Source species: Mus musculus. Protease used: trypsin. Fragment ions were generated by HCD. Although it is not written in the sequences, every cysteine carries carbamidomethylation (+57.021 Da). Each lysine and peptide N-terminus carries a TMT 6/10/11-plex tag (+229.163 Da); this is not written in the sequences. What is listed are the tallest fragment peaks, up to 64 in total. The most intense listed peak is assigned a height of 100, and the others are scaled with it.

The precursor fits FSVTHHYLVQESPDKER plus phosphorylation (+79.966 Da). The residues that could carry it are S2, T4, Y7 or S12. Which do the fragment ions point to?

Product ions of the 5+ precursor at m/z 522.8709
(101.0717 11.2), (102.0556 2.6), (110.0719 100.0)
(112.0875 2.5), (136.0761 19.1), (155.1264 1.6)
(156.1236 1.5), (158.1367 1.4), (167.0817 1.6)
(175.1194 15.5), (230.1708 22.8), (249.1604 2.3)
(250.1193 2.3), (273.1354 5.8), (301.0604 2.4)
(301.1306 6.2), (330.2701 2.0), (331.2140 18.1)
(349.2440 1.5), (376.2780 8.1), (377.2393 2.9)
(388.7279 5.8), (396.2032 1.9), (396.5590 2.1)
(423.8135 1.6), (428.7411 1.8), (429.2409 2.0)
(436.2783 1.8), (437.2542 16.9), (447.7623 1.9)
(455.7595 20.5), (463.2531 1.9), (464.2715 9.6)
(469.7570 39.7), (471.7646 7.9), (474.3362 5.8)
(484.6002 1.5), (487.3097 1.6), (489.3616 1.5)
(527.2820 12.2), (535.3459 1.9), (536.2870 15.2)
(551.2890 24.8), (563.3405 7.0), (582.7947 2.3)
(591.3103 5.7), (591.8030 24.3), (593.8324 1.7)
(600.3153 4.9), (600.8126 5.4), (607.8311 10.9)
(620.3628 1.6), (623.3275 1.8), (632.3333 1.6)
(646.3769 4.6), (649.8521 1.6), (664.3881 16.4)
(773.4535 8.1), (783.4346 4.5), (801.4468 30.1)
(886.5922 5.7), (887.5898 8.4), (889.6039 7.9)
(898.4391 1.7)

The modification is located at S12, i.e. FSVTHHYLVQES(+79.97)PDKER. With the modification on S12 there is a fit to b_7 2+ at 551.2890 and b_8 2+ at 607.8311; with it on Y7 there is not. For b_6 2+ at 469.7570, b_7 2+ at 551.2890 and b_5 at 801.4468, S12 gives a match and placement on T4 gives none. For b_6 2+ at 469.7570, b_7 2+ at 551.2890 and b_5 at 801.4468, S12 gives a match and placement on S2 gives none.

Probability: 99%
Ion assignments: 110.0719 [imm H], 469.7570 [b_6 2+], 801.4468 [b_5], 551.2890 [b_7 2+], 230.1708 [cleaved tag], 136.0761 [imm Y], 331.2140 [y_3 2+], 437.2542 [y_5 2+], 664.3881 [b_4], 175.1194 [y_1], 536.2870 [y_7-H3PO4 2+], 101.0717 [imm Q], 607.8311 [b_8 2+], 464.2715 [b_2], 773.4535 [a_5], 471.7646 [y_6-H3PO4 2+], 563.3405 [b_3], 301.1306 [internal-HY], 273.1354 [internal-HY-CO], 388.7279 [y_4 2+], 600.8126 [y_8-H3PO4 2+ isotope], 600.3153 [y_8-H3PO4 2+], 646.3769 [b_4-H2O], 783.4346 [b_5-H2O], 377.2393 [b_1], 102.0556 [imm E], 112.0875 [imm R-NH3], 429.2409 [y_5-NH3 2+ isotope], 535.3459 [a_3], 428.7411 [y_5-NH3 2+], 436.2783 [a_2], 487.3097 [internal-KE], 649.8521 [y_9-H3PO4 2+], 349.2440 [a_1]